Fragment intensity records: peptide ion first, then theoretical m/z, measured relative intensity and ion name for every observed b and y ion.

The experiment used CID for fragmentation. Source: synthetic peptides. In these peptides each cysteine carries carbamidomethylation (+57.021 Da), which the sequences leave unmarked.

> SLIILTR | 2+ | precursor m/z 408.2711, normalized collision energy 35
175.119:2.4% <y1>
201.123:40.0% <b2>
276.167:12.6% <y2>
308.213:22.4% <y5(2+)>
314.207:38.0% <b3>
389.251:24.1% <y3>
427.292:14.9% <b4>
502.335:64.0% <y4>
540.376:9.9% <b5>
615.419:100.0% <y5>
641.423:2.3% <b6>

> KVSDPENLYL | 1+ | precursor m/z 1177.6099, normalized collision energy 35
408.249:0.6% <y3>
430.230:7.0% <b4>
522.292:1.8% <y4>
527.282:0.6% <b5>
651.335:0.5% <y5>
656.325:22.1% <b6>
748.388:100.0% <y6>
770.368:6.8% <b7>
863.415:2.6% <y7>
883.452:54.2% <b8>
950.447:1.7% <y8>
1046.515:87.2% <b9>
1049.515:2.9% <y9>

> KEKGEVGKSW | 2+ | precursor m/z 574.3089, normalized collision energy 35
205.097:22.6% <y1>
258.145:7.7% <b2>
292.129:48.6% <y2>
336.190:2.3% <b6(2+)>
381.693:1.7% <y7(2+)>
386.240:11.6% <b3>
420.224:29.3% <y3>
428.748:48.8% <b8(2+)>
443.261:2.7% <b4>
445.740:15.5% <y8(2+)>
472.264:100.0% <b9(2+)>
477.246:30.1% <y4>
671.372:28.3% <b6>
705.357:4.0% <y6>
728.394:31.7% <b7>
762.378:28.4% <y7>
856.489:93.2% <b8>
890.473:27.6% <y8>
943.521:3.9% <b9>
1019.516:31.2% <y9>

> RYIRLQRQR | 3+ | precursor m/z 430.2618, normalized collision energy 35
175.119:18.9% <y1>
217.132:1.3% <b3(2+)>
230.143:1.1% <y3(2+)>
295.182:9.6% <b4(2+)>
303.178:8.9% <y2>
320.172:4.8% <b2>
350.714:6.8% <y5(2+)>
351.724:31.5% <b5(2+)>
415.753:33.3% <b6(2+)>
433.256:0.9% <b3>
459.279:3.6% <y3>
485.307:18.5% <y7(2+)>
493.804:39.0% <b7(2+)>
557.833:42.1% <b8(2+)>
566.839:100.0% <y8(2+)>
587.337:4.7% <y4>
589.357:0.9% <b4>
700.421:1.0% <y5>
702.441:2.0% <b5>
830.500:1.3% <b6>
969.606:0.1% <y7>

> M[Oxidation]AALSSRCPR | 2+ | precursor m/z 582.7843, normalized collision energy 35
175.119:15.1% <y1>
219.080:28.9% <b2>
272.172:100.0% <y2>
290.117:9.1% <b3>
367.187:20.3% <b7(2+)>
381.687:8.5% <y6(2+)>
403.201:7.5% <b4>
432.202:34.4% <y3>
438.229:13.3% <y7(2+)>
447.202:8.3% <b8(2+)>
473.748:26.8% <y8(2+)>
490.233:36.9% <b5>
577.265:28.3% <b6>
675.336:8.3% <y5>
733.366:17.0% <b7>
762.368:24.1% <y6>
875.452:29.8% <y7>
893.397:57.2% <b8>
946.489:4.9% <y8>
990.450:40.5% <b9>
1017.526:18.5% <y9>

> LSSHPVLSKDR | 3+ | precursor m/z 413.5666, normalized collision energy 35
175.119:5.6% <y1>
201.123:10.9% <b2>
209.624:0.7% <y3(2+)>
253.140:3.0% <y4(2+)>
261.637:0.2% <b5(2+)>
288.155:1.1% <b3>
290.146:2.4% <y2>
309.682:4.2% <y5(2+)>
311.171:2.9% <b6(2+)>
359.216:1.2% <y6(2+)>
367.713:2.1% <b7(2+)>
407.743:48.3% <y7(2+)>
418.241:0.9% <y3>
425.214:2.7% <b4>
475.277:0.6% <b9(2+)>
476.272:17.8% <y8(2+)>
505.273:9.8% <y4>
519.788:73.9% <y9(2+)>
522.267:0.4% <b5>
532.790:6.8% <b10(2+)>
563.304:100.0% <y10(2+)>
618.357:8.7% <y5>
621.336:3.7% <b6>
717.425:0.9% <y6>
734.420:1.2% <b7>
814.478:18.9% <y7>
821.452:0.4% <b8>
951.537:0.8% <y8>

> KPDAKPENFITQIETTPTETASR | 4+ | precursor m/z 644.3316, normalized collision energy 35
213.127:0.3% <b6(3+)>
226.155:0.6% <b2>
256.141:0.1% <b7(3+)>
262.151:1.0% <y2>
282.143:0.1% <y5(2+)>
294.156:0.1% <b8(3+)>
319.187:0.1% <b6(2+)>
333.188:1.8% <y3>
341.182:0.5% <b3>
343.178:0.1% <b9(3+)>
381.193:41.1% <y7(2+)>
412.219:0.6% <b4>
414.556:0.4% <b11(3+)>
431.717:5.6% <y8(2+)>
434.236:4.8% <y4>
457.242:2.0% <b12(3+)>
482.241:3.6% <y9(2+)>
494.937:10.1% <b13(3+)>
514.264:0.8% <b9(2+)>
546.762:2.3% <y10(2+)>
563.278:8.5% <y5>
570.806:3.7% <b10(2+)>
571.633:23.1% <b15(3+)>
603.304:1.1% <y11(2+)>
621.330:3.5% <b11(2+)>
664.326:5.5% <y6>
667.333:0.5% <y12(2+)>
671.349:1.8% <b18(3+)>
685.359:25.2% <b12(2+)>
717.857:0.4% <y13(2+)>
721.702:0.5% <y19(3+)>
745.381:1.2% <y20(3+)>
761.379:100.0% <y7>
766.409:1.3% <b7>
774.399:0.2% <y14(2+)>
783.724:1.8% <y21(3+)>
800.736:1.5% <b22(3+)>
806.422:26.7% <b14(2+)>
856.946:12.9% <b15(2+)>
862.427:6.3% <y8>
880.452:0.3% <b8>
955.997:0.1% <b17(2+)>
963.474:9.6% <y9>
1006.520:0.3% <b18(2+)>
1018.003:0.2% <y18(2+)>
1027.521:1.6% <b9>
1071.042:0.4% <b19(2+)>
1092.517:1.9% <y10>
1117.569:0.1% <y20(2+)>
1121.566:0.1% <b20(2+)>
1140.605:0.2% <b10>
1175.082:2.4% <y21(2+)>
1205.601:0.1% <y11>